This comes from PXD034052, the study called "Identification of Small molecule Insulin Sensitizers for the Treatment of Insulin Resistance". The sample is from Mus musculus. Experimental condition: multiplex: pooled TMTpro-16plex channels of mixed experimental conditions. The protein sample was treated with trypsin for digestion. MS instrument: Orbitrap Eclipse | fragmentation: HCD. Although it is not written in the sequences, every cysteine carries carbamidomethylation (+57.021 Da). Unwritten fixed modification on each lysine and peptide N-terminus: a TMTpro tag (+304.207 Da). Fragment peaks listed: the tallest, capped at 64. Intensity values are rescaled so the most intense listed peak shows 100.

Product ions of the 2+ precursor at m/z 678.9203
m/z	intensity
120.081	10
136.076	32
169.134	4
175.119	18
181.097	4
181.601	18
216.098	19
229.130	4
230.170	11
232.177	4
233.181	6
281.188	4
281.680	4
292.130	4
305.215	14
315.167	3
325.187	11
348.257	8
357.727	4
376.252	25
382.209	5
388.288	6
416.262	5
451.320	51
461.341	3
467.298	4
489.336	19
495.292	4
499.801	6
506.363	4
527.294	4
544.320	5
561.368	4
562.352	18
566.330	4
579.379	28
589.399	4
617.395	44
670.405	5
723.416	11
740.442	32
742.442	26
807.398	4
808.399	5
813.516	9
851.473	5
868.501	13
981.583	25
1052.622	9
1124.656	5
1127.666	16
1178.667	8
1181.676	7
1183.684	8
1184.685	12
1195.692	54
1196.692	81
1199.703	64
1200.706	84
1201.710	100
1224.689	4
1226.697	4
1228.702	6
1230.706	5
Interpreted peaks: y1 175.119; y4 416.262; y5 544.320; y7 740.442; y8 868.501; y9 981.583; b1 376.252; b2 489.336; b3 617.395; b5 813.516; y2-17 229.130; y5-17 527.294; y7-17 723.416; y8-17 851.473; a1 348.257; a2 461.341; a3 589.399; parent-17^2 670.405; int. QPV 325.187; int. PVQG 382.209; int. PVQGL 495.292; int. PVQGLA 566.330; intact tag 305.215
Assignment: ALQPVQGLAR [confident]
Modifications: only the fixed ones; Monoisotopic mass: 1355.8210 Da; Explained intensity: 27%; Taxon: Mus musculus; Residues whose order the peaks leave open: P4-V5, G7-A9